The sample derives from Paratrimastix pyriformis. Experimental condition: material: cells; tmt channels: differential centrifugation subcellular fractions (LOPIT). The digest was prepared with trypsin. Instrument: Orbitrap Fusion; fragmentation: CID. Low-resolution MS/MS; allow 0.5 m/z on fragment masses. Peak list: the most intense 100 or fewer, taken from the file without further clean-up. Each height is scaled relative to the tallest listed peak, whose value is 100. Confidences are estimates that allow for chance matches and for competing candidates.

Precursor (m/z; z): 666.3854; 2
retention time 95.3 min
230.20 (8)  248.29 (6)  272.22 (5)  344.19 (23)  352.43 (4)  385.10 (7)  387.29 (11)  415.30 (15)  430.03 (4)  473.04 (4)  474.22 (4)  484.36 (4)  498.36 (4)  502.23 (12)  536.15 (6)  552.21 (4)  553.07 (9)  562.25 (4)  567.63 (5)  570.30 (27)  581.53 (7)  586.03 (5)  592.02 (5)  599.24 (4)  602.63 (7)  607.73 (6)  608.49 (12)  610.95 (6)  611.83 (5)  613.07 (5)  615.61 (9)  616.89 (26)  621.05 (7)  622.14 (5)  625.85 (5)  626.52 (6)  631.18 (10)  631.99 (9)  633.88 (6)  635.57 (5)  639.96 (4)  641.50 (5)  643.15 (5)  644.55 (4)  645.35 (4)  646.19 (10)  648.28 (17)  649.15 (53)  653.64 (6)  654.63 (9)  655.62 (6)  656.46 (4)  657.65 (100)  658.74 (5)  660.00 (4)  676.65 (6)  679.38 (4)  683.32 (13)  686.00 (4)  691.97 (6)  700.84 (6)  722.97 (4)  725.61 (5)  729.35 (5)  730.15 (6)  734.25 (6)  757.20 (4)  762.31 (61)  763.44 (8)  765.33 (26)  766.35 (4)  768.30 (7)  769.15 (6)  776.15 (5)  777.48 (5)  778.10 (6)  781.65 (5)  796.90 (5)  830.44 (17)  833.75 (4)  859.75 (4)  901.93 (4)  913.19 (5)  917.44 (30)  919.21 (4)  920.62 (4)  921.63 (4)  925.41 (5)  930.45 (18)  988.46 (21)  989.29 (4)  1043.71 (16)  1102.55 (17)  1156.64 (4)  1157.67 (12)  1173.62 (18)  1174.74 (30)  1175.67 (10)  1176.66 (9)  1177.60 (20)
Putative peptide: (tmt)-NASFLPAINR - 99%
Formula: C57[13C]4H99N16[15N]O16; Error: +0.2 ppm; Bond coverage: 8 of 9; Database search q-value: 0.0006; Source protein: Protein-serine/threonine phosphatase (PAPYR_11856, A0ABQ8U5L6); Protein positions: 38-47; Organism: Paratrimastix pyriformis
Assignments: 657.65 = precursor-H2O++; 762.31 = b5; 649.15 = b4; 917.44 = y8; 570.30 = y5; 344.19 = b1; 988.46 = y9; 930.45 = b7; 830.44 = y7; 1043.71 = b8; 415.30 = b2; 683.32 = y6; 502.23 = b3; 1157.67 = b9; 387.29 = a2; 631.18 = b4-H2O; 763.44 = b5 13C; 484.36 = b3-H2O; 989.29 = y9 13C; 474.22 = a3